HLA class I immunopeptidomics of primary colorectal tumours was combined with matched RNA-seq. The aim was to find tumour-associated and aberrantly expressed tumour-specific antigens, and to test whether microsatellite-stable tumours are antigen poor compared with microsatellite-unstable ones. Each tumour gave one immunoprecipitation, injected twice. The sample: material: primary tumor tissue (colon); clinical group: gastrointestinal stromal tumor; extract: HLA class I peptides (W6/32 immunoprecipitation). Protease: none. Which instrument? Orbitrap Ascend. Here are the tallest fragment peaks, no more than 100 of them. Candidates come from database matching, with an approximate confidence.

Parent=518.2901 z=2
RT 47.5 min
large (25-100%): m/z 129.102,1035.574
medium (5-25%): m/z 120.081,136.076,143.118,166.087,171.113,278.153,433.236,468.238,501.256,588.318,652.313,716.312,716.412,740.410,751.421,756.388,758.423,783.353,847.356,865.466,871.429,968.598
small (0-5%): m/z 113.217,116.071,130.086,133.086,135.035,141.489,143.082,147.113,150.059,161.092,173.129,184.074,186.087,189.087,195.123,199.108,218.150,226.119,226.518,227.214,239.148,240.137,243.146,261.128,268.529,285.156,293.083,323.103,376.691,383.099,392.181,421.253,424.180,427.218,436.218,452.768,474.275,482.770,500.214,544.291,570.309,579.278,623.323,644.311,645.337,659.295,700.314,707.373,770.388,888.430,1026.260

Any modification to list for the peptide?
None.

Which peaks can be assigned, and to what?
150.06 y1, 278.15 y2, 623.32 y5, 751.42 y6, 865.47 y7, 433.24 y7²⁺, 482.77 y8²⁺, 171.11 b2, 285.16 b3, 544.29 b5, 645.34 b6, 758.42 b7, 261.13 y2-NH3, 474.28 y4-H2O, 740.41 b7-H2O, 143.12 a2, 1035.57 p

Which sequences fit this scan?
AVNKMTIKM
Probability correct: 0.99

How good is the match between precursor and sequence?
From the calculated m/z, 518.2881, an error of +3.8 ppm follows.

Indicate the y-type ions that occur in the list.
y1, y2, y5, y6, y7 and y8.